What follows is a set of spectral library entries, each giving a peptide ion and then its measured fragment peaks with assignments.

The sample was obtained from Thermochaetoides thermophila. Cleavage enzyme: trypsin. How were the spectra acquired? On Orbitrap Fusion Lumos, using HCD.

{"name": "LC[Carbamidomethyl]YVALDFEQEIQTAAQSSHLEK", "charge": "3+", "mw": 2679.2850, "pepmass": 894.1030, "moz": [235.107, 235.144, 240.098, 246.127, 251.150, 257.095, 258.108, 263.103, 263.139, 274.122, 276.155, 277.118, 296.106, 300.156, 324.102, 334.176, 345.159, 346.176, 371.192, 389.239, 392.145, 423.170, 437.186, 494.208, 508.259, 520.205, 526.299, 536.254, 576.267, 607.292, 613.331, 624.311, 649.248, 700.364, 720.377, 762.332, 785.394, 811.390, 828.422, 830.422, 833.369, 899.460, 923.450, 970.497, 980.968, 1029.001, 1037.520, 1038.011, 1053.522, 1071.545, 1073.028, 1095.507, 1122.560, 1181.590, 1182.580, 1199.605, 1204.096, 1312.690, 1441.730, 1552.766, 1569.792, 1698.839, 1699.831, 1960.930], "rel_int": [5, 14, 6, 19, 5, 20, 11, 5, 10, 100, 8, 8, 11, 14, 14, 13, 5, 30, 5, 7, 5, 18, 45, 10, 6, 5, 15, 6, 8, 11, 11, 5, 12, 28, 4, 8, 5, 7, 19, 16, 11, 42, 7, 36, 9, 5, 6, 9, 6, 56, 19, 6, 9, 12, 27, 57, 9, 36, 21, 13, 13, 7, 9, 5], "label": ["int(DF-CO)", "int(YV-CO)", "int(EQ-H2O)", "a2", "int(HL)", "", "int(EQ)", "int(DF)", "int(YV)", "b2", "y2", "int(FE)", "int(C[Carbamidomethyl]Y-CO)", "int(ALD)", "int(C[Carbamidomethyl]Y)", "int(YVA)", "", "", "int(QEI)", "y3", "int(DFE)", "int(C[Carbamidomethyl]YV)", "b3", "int(C[Carbamidomethyl]YVA)", "a4", "int(DFEQ)", "y4", "b4", "", "b5", "y5", "", "", "y6", "b6", "", "y14++", "y7-NH3", "y7", "", "", "y8", "y16++", "y9", "y17++", "y18-NH3++", "", "", "", "y10", "y19++", "", "y20++", "y11-H2O", "y11-NH3", "y11", "y21++", "y12", "y13", "y14-NH3", "y14", "y15", "y15 13C", "y17"]}
Conf.: 99%

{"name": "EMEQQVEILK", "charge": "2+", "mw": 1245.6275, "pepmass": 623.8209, "moz": [185.092, 187.143, 197.653, 199.800, 201.123, 202.014, 210.004, 215.084, 228.278, 229.118, 233.095, 236.293, 240.098, 243.079, 258.108, 260.196, 261.090, 270.743, 272.170, 281.841, 327.250, 340.150, 368.158, 372.123, 373.280, 420.252, 465.709, 467.228, 502.323, 601.391, 606.311, 628.241, 712.422, 727.301, 729.450, 827.900, 840.476, 857.507, 951.513, 986.550], "rel_int": [39, 100, 12, 12, 15, 12, 12, 29, 13, 13, 76, 12, 33, 47, 29, 36, 18, 16, 19, 13, 13, 15, 18, 29, 27, 17, 12, 13, 58, 44, 16, 17, 30, 19, 60, 25, 42, 52, 18, 88], "label": ["", "", "", "", "int(VE-CO)", "", "", "", "", "int(VE)", "a2", "", "int(EQ-H2O)", "b2-H2O", "int(EQ)", "y2", "b2", "", "", "", "", "", "", "b3-H2O", "y3", "y7-H2O++", "", "", "y4", "y5", "", "b5-H2O", "y6-NH3", "b6-H2O", "y6", "", "y7-NH3", "y7", "", "y8"]}
Conf.: 99%

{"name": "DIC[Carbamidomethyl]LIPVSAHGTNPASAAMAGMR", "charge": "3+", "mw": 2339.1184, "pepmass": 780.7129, "moz": [183.113, 183.149, 190.097, 197.128, 201.123, 211.143, 229.118, 246.127, 246.143, 274.122, 278.124, 284.160, 296.134, 298.139, 355.197, 361.153, 363.180, 376.494, 383.231, 387.206, 389.149, 411.224, 415.199, 417.192, 434.218, 464.261, 474.238, 492.256, 502.233, 510.121, 549.276, 550.023, 565.257, 587.327, 598.268, 615.316, 636.297, 677.313, 686.317, 695.381, 704.317, 707.330, 721.835, 752.373, 756.341, 764.369, 765.355, 794.365, 814.882, 845.898, 854.407, 863.411, 919.953, 962.454, 976.490, 1056.508, 1076.495, 1121.551, 1177.543, 1216.538, 1234.566, 1371.625, 1442.666, 1529.706], "rel_int": [3, 3, 3, 4, 32, 3, 11, 20, 4, 22, 3, 6, 3, 23, 6, 4, 3, 3, 3, 12, 62, 17, 3, 3, 6, 6, 5, 10, 26, 3, 5, 2, 4, 3, 3, 4, 6, 3, 18, 3, 3, 3, 4, 5, 3, 9, 11, 12, 3, 6, 13, 100, 18, 37, 6, 6, 17, 3, 13, 3, 38, 13, 3, 3], "label": ["", "int(IP-CO)", "", "int(PV)", "a2", "int(IP)", "b2", "int(IC[Carbamidomethyl]-CO)", "", "int(IC[Carbamidomethyl])", "int(SAH-H2O)", "int(PVS)", "int(SAH)", "", "int(PVSA)", "a3", "y3", "", "", "int(IC[Carbamidomethyl]L)", "b3", "", "", "y4-NH3", "y4", "", "a4", "int(PVSAH)", "b4", "", "int(PVSAHG)", "", "y5", "", "", "b5", "y6", "y14-H2O++", "y14++", "", "", "y7", "y15++", "", "y16-H2O++", "", "y16++", "y8", "y17++", "", "y18-H2O++", "y18++", "y19++", "y10", "y20++", "y21++", "y11", "", "y12", "", "y13", "y14", "y15", "y16"]}
Conf.: 99%